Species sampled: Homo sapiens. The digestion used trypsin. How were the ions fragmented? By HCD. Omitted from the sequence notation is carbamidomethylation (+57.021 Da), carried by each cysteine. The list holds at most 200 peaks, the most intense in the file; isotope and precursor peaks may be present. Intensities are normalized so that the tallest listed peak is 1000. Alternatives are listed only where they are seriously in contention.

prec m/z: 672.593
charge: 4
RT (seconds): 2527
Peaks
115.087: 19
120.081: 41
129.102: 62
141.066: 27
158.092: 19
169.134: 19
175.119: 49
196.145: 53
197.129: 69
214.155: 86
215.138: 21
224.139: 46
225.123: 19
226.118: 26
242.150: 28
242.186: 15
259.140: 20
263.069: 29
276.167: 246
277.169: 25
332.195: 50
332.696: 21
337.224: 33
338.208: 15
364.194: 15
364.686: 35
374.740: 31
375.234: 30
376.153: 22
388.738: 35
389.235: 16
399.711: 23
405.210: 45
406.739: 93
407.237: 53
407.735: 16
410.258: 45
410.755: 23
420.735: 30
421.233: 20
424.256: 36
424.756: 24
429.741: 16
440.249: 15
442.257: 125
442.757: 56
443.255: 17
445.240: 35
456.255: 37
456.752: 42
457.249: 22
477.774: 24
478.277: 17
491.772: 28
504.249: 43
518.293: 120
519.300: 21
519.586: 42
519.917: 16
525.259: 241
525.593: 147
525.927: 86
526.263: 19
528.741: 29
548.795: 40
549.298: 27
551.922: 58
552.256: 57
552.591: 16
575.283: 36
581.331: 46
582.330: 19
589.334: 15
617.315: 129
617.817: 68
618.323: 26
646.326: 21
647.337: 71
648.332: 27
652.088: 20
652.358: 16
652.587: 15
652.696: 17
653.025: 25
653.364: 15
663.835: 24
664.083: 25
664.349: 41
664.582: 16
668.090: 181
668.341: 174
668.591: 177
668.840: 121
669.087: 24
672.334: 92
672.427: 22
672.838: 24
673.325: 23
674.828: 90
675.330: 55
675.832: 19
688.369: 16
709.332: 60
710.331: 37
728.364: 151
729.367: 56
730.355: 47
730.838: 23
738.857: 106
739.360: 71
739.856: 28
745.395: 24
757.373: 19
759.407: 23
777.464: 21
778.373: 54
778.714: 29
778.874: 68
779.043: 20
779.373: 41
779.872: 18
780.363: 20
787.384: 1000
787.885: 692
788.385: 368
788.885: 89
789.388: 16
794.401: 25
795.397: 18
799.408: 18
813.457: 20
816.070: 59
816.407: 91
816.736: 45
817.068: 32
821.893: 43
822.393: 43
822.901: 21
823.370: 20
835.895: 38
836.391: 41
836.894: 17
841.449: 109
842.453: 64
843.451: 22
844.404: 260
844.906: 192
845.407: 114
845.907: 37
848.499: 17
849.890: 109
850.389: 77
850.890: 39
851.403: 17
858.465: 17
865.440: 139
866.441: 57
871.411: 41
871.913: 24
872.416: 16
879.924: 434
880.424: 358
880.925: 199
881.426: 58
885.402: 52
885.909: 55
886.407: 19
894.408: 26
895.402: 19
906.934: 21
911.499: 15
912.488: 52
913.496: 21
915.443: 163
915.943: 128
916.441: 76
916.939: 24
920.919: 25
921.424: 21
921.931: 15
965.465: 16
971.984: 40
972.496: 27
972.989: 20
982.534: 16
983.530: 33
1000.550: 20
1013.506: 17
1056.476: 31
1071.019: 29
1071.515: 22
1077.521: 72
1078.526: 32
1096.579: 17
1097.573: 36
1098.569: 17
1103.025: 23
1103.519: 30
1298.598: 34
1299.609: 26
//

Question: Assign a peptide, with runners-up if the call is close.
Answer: QLLKDM(ox)LAANPQDRPDAFELETR (confidence 99%)

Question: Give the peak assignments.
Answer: 120.081 -> imm(F) | 158.092 -> y1-NH3 | 175.119 -> y1 | 214.155 -> a2 | 224.139 -> b2-H2O | 225.123 -> b2-NH3 | 226.118 -> internal-PQ | 242.150 -> b2 | 242.186 -> internal-LK | 259.140 -> y2-NH3 | 263.069 -> internal-DM(ox) | 276.167 -> y2 | 277.169 -> y2 isotope | 337.224 -> b3-H2O | 338.208 -> b3-NH3 | 364.194 -> b6-H2O^2 | 364.686 -> b6-NH3^2 | 376.153 -> internal-DM(ox)L | 405.210 -> y3 | 420.735 -> b7-H2O^2 | 429.741 -> b7^2 | 456.255 -> b8-H2O^2 | 456.752 -> b8-H2O^2 isotope | 457.249 -> b8-H2O^2 2nd isotope | 491.772 -> b9-H2O^2 | 504.249 -> internal-LKDM(ox) | 518.293 -> y4 | 519.300 -> y4 isotope | 525.259 -> y13^3 | 525.593 -> y13^3 isotope | 525.927 -> y13^3 2nd isotope | 526.263 -> y13^3 3rd isotope | 548.795 -> b10-H2O^2 | 549.298 -> b10-H2O^2 isotope | 581.331 -> b5-NH3 | 582.330 -> b5-NH3 isotope | 617.315 -> y10^2 | 617.817 -> y10^2 isotope | 618.323 -> y10^2 2nd isotope | 647.337 -> y5 | 668.090 -> precursor-H2O^4 | 668.341 -> precursor-NH3^4 | 668.591 -> precursor-NH3^4 isotope | 668.840 -> precursor-NH3^4 2nd isotope | 669.087 -> precursor-NH3^4 3rd isotope | 674.828 -> y11^2 | 675.330 -> y11^2 isotope | 675.832 -> y11^2 2nd isotope | 728.364 -> b6-NH3 | 729.367 -> b6-NH3 isotope | 738.857 -> y12^2 | 739.360 -> y12^2 isotope | 739.856 -> y12^2 2nd isotope | 745.395 -> b6 | 778.373 -> y20^3 | 778.714 -> y20^3 isotope | 778.874 -> y13-NH3^2 | 779.043 -> y20^3 2nd isotope | 779.373 -> y20^3 3rd isotope | 787.384 -> y13^2 | 787.885 -> y13^2 isotope | 788.385 -> y13^2 2nd isotope | 788.885 -> y13^2 3rd isotope | 794.401 -> y6 | 795.397 -> y6 isotope | 816.070 -> y21^3 | 816.407 -> y21^3 isotope | 816.736 -> y21^3 2nd isotope | 817.068 -> y21^3 3rd isotope | 835.895 -> y14-NH3^2 | 836.391 -> y14-NH3^2 isotope | 836.894 -> y14-NH3^2 2nd isotope | 841.449 -> b7-NH3 | 842.453 -> b7-NH3 isotope | 843.451 -> b7-NH3 2nd isotope | 844.404 -> y14^2 | 844.906 -> y14^2 isotope | 845.407 -> y14^2 2nd isotope | 845.907 -> y14^2 3rd isotope | 865.440 -> y7 | 866.441 -> y7 isotope | 871.411 -> y15-NH3^2 | 871.913 -> y15-NH3^2 isotope | 872.416 -> y15-NH3^2 2nd isotope | 879.924 -> y15^2 | 880.424 -> y15^2 isotope | 880.925 -> y15^2 2nd isotope | 881.426 -> y15^2 3rd isotope | 906.934 -> y16-NH3^2 | 911.499 -> b8-H2O | 912.488 -> b8-NH3 | 913.496 -> b8-NH3 isotope | 915.443 -> y16^2 | 915.943 -> y16^2 isotope | 916.441 -> y16^2 2nd isotope | 916.939 -> y16^2 3rd isotope | 971.984 -> y17^2 | 982.534 -> b9-H2O | 983.530 -> b9-NH3 | 1000.550 -> b9 | 1071.019 -> y19-CH4SO^2 | 1071.515 -> y19-CH4SO^2 isotope | 1077.521 -> y9 | 1078.526 -> y9 isotope | 1096.579 -> b10-H2O | 1097.573 -> b10-NH3 | 1098.569 -> b10-NH3 isotope | 1103.025 -> y19^2 | 1103.519 -> y19^2 isotope

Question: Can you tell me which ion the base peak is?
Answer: You are looking at y13^2 at m/z 787.384, which corresponds to the last 13 residues (PQDRPDAFELETR), charge 2+.